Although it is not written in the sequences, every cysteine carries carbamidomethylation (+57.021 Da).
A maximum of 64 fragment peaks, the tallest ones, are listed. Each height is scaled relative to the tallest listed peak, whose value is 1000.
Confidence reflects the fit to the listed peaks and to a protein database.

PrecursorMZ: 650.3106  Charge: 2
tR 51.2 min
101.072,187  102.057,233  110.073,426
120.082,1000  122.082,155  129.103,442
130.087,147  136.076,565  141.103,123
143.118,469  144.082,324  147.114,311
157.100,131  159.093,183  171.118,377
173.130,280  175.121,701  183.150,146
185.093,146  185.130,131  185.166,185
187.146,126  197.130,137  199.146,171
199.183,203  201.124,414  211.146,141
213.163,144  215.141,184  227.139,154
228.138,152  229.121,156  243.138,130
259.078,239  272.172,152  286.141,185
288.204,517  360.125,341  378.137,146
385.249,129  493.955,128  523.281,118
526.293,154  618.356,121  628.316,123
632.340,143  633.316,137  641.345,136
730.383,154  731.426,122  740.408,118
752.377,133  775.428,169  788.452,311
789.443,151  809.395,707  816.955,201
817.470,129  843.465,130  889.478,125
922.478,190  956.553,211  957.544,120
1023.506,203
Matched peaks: 809.395 is y6 | 175.121 is y1 | 136.076 is imm Y | 288.204 is y2 | 360.125 is b3-H2O | 259.078 is b2-H2O | 102.057 is a1 | 1023.506 is y8 | 922.478 is y7 | 159.093 is imm W | 378.137 is b3 | 752.377 is y5
Proposed peptide: (ac)-SM(ox)TLGYWDIR
Probability: 99%
Other possibilities: n/a
PTMs: acetylation on the N-terminus and oxidation on M2
Elemental formula: C58H86N14O18S
Intensity explained: 28%
Bonds covered: 6 of 9
Residues the ladder does not order: S1-M2, Y6-D8

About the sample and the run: The biological source of the sample is Homo sapiens. The sample: material: kidney biopsy, formalin-fixed paraffin-embedded; clinical group: focal segmental glomerulosclerosis (children). Digestion: trypsin. Fragment spectra were generated by HCD and measured on Q Exactive HF.